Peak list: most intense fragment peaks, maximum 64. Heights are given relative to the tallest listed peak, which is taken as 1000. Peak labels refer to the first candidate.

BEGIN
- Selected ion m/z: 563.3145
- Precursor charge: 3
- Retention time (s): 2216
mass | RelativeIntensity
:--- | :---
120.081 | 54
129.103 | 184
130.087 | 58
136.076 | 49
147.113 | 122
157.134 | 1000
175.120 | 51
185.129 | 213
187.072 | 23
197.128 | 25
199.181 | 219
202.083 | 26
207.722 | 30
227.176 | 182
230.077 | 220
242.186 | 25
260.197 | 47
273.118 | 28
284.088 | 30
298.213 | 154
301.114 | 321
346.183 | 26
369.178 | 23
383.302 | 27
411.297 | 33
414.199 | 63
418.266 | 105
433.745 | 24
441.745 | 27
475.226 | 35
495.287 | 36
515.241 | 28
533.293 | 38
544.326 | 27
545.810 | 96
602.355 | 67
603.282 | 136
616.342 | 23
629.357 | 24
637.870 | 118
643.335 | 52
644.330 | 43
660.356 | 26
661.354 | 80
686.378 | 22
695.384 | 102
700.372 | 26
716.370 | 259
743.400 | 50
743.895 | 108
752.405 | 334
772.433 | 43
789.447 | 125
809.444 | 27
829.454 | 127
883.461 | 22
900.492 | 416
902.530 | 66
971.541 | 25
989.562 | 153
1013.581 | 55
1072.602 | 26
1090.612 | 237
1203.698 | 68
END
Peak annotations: 147.113 is y1 | 260.197 is y2 | 418.266 is y4 | 533.293 is y5 | 661.354 is y6 | 789.447 is y7 | 902.530 is y8 | 989.562 is y9 | 495.287 is y9++ | 1090.612 is y10 | 545.810 is y10++ | 1203.698 is y11 | 602.355 is y11++ | 637.870 is y12++ | 695.384 is y13++ | 752.405 is y14++ | 185.129 is b2 | 414.199 is b4 | 129.103 is y1-H2O | 130.087 is y1-NH3 | 242.186 is y2-H2O | 644.330 is y6-NH3 | 1072.602 is y10-H2O | 629.357 is y12-NH3++ | 686.378 is y13-H2O++ | 743.400 is y14-H2O++ | 743.895 is y14-NH3++ | 157.134 is a2 | 187.072 is int DA | 202.083 is int ND-CO | 230.077 is int ND | 301.114 is int NDA
Putative peptide: AINDALTSLKQDGTLK - 99%
Mods: none
Monoisotopic mass: 1686.9152 Da
Intensity explained: 65%
Cleavages seen: 13 of 15
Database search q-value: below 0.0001
Order not shown by the fragments: A1-I2, G13-T14

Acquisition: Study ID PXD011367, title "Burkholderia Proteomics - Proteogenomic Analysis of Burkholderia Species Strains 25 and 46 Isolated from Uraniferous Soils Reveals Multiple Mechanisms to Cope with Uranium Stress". Material from Burkholderia sp. H5.7(2011) was analysed. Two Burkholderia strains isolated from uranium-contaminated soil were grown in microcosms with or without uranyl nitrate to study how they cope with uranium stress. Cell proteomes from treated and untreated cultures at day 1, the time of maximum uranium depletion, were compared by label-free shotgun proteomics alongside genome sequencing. Experimental condition: strain: SRS-46; genome: SAMN08567954; material: cells; treatment: uranyl nitrate; dose: 1000 µM uranium; time: 1 day; medium: 4 M medium with 0.04% yeast extract. Digestion protease: trypsin. Acquisition instrument: Q Exactive.